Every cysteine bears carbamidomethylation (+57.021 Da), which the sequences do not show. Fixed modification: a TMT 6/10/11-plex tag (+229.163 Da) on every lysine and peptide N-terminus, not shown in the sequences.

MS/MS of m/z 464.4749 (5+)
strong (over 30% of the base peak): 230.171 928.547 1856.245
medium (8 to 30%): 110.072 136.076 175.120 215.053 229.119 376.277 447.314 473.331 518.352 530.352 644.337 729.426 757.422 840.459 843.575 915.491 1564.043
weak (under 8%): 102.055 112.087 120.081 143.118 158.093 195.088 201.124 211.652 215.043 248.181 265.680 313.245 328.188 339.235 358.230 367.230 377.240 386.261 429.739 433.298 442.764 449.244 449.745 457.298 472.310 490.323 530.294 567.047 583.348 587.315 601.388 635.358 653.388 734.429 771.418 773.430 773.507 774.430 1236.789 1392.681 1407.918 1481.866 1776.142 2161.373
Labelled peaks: y(1) 376.277, y(2) 447.314, y(3) 518.352, b(1) 367.230, b(2) 530.294, b(3) 587.315, b(4) 644.337, b(5) 757.422, b(6) 2+ 429.739, b(7) 915.491, y(4)-H2O 601.388, b(6)-H2O 840.459, b(7)-H2O 2+ 449.244, b(10)-H2O 1481.866, a(1) 339.235, a(5) 729.426, immonium E 102.055, immonium H 110.072, immonium Y 136.076, intact tag 230.171, b(7)-H2O 2+ M+1 449.745
Sequence: HYGGLTGLNKAETAAK
Conf.: firm
PTMs: only the fixed ones
Monoisotopic mass: 2317.3363 Da
Error: +0.8 ppm
Matched intensity: 37%
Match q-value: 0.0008
Measured neutral mass: 2317.338 Da
Order taken from the database: L8-T13

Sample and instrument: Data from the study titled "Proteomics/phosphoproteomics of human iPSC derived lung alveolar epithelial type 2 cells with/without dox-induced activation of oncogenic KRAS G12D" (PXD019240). The sample was obtained from Homo sapiens. The sample: strain: iPSC line with NKX2-1 GFP and SFTPC tdTomato reporters; material: iPSC-derived alveolar epithelial type 2 cells; genotype: doxycycline-inducible KRAS G12D in AAVS1; extract: whole proteome; tmt mix: doxycycline vs vehicle. The protease used was trypsin. MS/MS acquired on Q Exactive HF-X. Note that fragments of known charge are reported as if singly charged.